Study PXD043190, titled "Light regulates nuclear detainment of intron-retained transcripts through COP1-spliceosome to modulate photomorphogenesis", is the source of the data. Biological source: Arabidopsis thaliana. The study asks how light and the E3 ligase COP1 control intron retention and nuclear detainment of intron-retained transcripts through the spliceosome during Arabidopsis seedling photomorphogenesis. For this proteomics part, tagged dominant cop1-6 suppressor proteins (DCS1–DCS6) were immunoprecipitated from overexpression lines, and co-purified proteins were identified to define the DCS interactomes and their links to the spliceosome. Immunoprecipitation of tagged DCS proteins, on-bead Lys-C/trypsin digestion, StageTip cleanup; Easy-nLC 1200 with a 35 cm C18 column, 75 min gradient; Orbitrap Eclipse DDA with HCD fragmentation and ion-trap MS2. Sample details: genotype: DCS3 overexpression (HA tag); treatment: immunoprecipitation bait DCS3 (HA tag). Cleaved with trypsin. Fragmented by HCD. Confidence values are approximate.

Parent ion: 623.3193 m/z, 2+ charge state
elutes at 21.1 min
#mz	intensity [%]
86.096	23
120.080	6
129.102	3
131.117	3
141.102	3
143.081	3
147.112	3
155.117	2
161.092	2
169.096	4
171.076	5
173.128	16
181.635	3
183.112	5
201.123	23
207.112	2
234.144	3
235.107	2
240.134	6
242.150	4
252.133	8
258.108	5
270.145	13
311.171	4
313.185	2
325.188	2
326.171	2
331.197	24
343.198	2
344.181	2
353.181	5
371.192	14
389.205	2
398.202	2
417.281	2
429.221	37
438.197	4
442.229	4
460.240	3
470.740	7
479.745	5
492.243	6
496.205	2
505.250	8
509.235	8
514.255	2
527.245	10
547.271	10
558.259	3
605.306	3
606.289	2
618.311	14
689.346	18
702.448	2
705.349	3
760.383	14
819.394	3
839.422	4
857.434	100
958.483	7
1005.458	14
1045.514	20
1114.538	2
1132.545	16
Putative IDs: {"ISSTPAAASEPSK": 0.99}
Calculated monoisotopic mass: 1244.6248 Da; Share of listed intensity explained: 80%; Observed mass: 1244.624 Da
Peak identities: y1 +K 147.112, y2 +S 234.144, y3 +P 331.197, y4 +E 460.240, y5 +S 547.271, y6 +A 618.311, y7 +A 689.346, y8 +A 760.383, y9 +P 857.434, y9++ 429.221, y10 +T 958.483, y10++ 479.745, y11 +S 1045.514, y12 +S 1132.545, b2 +IS 201.123, b4 +ST 389.205, y1-H2O 129.102, y3-H2O 313.185, y4-H2O 442.229, y9-H2O 839.422, y10-H2O++ 470.740, y11-H2O++ 514.255, y12-H2O 1114.538, y12-NH3++ 558.259, b2-H2O 183.112, b3-H2O 270.145, b4-H2O 371.192, a2 173.128, internal PA-CO 141.102, internal AA 143.081, internal PA 169.096, internal PAA 240.134, internal PAAA 311.171, internal PAAAS 398.202, internal PAAASE 527.245, imm(L/I) 86.096